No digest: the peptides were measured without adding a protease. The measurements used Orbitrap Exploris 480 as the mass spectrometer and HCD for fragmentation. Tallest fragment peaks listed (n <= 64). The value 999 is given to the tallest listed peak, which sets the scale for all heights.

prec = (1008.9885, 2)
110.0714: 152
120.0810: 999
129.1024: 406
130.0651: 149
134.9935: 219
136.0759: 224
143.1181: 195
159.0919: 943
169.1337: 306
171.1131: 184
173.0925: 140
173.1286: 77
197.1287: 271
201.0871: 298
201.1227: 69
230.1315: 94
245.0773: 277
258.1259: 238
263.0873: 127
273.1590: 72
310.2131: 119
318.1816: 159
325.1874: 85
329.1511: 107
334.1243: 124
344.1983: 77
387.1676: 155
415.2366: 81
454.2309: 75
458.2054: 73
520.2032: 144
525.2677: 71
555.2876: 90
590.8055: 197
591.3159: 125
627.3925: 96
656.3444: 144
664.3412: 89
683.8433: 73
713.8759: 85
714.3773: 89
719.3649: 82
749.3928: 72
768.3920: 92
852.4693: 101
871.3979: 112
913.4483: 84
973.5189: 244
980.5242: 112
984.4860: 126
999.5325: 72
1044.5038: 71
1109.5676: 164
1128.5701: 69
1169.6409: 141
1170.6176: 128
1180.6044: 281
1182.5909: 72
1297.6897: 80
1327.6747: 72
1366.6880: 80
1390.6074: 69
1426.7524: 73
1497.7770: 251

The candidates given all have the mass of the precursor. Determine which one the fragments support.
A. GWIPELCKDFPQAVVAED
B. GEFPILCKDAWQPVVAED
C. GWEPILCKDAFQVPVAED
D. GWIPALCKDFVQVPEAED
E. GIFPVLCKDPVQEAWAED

Selected: E, GIFPVLCKDPVQEAWAED. In terms of matched b and y ions, the counts are 2 for A, 2 for B, 2 for C, 3 for D and 15 for E.

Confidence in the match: 99%
Ion assignments:
120.0810: imm F
143.1181: a2
159.0919: imm W
169.1337: internal PV-CO
171.1131: b2
173.0925: internal EA-CO
197.1287: internal PV
201.0871: internal EA
245.0773: y2-H2O
258.1259: internal AW
263.0873: y2
310.2131: internal PVL
318.1816: b3
325.1874: internal PVQ
334.1243: y3
344.1983: internal FPV
387.1676: internal EAW
415.2366: b4
454.2309: internal PVQE
458.2054: internal EAWA
520.2032: y4
525.2677: internal PVQEA
627.3925: b6
656.3444: internal PVLCKD
713.8759: b13(2+)
714.3773: b13(2+) iso1
749.3928: b14(2+)
973.5189: b9
1169.6409: b11
1297.6897: b12
1390.6074: y12
1426.7524: b13
1497.7770: b14